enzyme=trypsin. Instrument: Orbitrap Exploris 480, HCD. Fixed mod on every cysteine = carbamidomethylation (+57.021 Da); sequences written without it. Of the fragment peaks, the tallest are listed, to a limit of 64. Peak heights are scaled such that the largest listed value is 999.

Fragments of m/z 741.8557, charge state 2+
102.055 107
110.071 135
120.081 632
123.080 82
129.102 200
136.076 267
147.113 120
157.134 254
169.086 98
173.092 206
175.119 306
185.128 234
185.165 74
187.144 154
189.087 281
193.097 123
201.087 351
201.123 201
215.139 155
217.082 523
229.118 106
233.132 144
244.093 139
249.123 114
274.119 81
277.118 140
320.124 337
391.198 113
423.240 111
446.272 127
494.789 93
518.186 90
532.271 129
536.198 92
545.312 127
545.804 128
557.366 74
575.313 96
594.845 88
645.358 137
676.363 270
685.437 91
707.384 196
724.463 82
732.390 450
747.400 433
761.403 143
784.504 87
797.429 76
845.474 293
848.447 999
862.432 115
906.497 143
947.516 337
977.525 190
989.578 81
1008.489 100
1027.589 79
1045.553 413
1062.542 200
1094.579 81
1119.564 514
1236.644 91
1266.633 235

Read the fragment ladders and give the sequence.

Precursor m/z 741.8557 at 2+ works out to 1481.697 Da neutral mass.

y series read C-terminus first; origin at water plus a proton (19.018):
y1 175.119: +156.101 = R
y 446.272: +271.153 = a gap (residues unknown)
y 575.313: +129.041 = E
y 676.363: +101.050 = T
y 747.400: +71.037 = A
y 848.447: +101.047 = T
y 947.516: +99.069 = V
y 1062.542: +115.026 = D
y 1119.564: +57.022 = G
y 1266.633: +147.069 = F
Mass difference, last y ion to MH+: 216.07 = perhaps D + T, or E + S (order unknown)

b series read N-terminus first; origin at a proton (1.007):
b2 217.082: +216.075 = perhaps D + T, or E + S (order unknown)
b 536.198: +319.116 = a gap (residues unknown)

These steps get as far as [gap 216.075]FGDVTATE[gap 271.153]R, leaving the gaps open.

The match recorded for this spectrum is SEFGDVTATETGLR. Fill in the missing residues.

- SE: calculated 216.075, observed 216.075
- TGL: calculated 271.153, observed 271.153
Calculated mass 1481.700 Da; observed 1481.697 Da.

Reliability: 99%
Interpreted peaks: y8 848.447, immonium F 120.081, b2 217.082, y11 1119.564, y7 747.400, int. FGD 320.124, y9 947.516, y1 175.119, a2 189.087, y6 676.363, y12 1266.633, int. TA 173.092, int. VT 201.123, y10 1062.542, int. EF 277.118, y4 446.272, int. EF-CO 249.123, immonium E 102.055, y5 575.313, b5 536.198, b5-H2O 518.186